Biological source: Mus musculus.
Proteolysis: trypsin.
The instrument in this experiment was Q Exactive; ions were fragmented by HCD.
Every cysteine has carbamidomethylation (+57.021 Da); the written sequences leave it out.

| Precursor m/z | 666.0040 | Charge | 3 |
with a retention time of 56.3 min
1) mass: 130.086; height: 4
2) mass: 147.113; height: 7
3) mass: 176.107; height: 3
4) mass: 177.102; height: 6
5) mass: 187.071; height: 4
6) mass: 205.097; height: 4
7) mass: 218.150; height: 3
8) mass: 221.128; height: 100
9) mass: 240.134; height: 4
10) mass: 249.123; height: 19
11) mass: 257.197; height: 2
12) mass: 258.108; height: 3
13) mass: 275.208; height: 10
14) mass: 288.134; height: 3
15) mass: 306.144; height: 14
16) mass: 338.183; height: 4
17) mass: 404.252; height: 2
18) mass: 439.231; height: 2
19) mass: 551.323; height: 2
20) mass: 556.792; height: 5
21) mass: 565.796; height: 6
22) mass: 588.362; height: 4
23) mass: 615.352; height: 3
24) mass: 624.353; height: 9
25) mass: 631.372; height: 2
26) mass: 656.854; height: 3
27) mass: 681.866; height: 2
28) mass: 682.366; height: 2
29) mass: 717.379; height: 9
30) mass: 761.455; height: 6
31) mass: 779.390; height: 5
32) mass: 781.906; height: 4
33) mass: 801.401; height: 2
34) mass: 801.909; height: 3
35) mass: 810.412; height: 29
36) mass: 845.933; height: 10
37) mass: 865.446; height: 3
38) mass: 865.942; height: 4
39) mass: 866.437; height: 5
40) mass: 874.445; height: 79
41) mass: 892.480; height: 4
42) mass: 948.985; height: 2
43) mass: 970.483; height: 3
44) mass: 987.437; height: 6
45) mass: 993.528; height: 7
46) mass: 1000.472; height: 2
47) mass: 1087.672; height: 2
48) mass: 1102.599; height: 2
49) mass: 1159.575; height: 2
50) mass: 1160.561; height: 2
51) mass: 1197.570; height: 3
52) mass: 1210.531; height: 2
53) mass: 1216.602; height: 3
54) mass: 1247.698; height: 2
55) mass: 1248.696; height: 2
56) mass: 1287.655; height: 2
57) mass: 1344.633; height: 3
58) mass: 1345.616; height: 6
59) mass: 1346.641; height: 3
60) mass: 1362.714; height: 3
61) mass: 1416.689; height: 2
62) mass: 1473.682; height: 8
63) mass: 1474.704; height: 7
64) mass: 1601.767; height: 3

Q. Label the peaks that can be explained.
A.
* 147.113 = y1 +K
* 275.208 = y2 +K
* 404.252 = y3 +E
* 551.323 = y4 +F
* 761.455 = y6 +PL
* 1087.672 = y9 +GLR
* 1247.698 = y10 +C
* 624.353 = y10++
* 1362.714 = y11 +D
* 681.866 = y11++
* 717.379 = y12++ +A
* 781.906 = y13++ +E
* 810.412 = y14++ +G
* 845.933 = y15++ +A
* 874.445 = y16++ +G
* 249.123 = b2 +TF
* 306.144 = b3 +G
* 130.086 = y1-NH3
* 257.197 = y2-H2O
* 615.352 = y10-H2O++
* 801.401 = y14-H2O++
* 801.909 = y14-NH3++
* 865.446 = y16-H2O++
* 865.942 = y16-NH3++
* 288.134 = b3-H2O
* 221.128 = a2
* 177.102 = int. FG-CO
* 187.071 = int. GE
* 205.097 = int. FG
* 258.108 = int. AGE
* 682.366 = y11++ M+1
* 866.437 = y16-NH3++ M+1
* 1248.696 = y10 M+1

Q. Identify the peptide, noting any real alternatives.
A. TFGAGEADCGLRPLFEKK
Match confidence: 0.99
Competing matches: n/a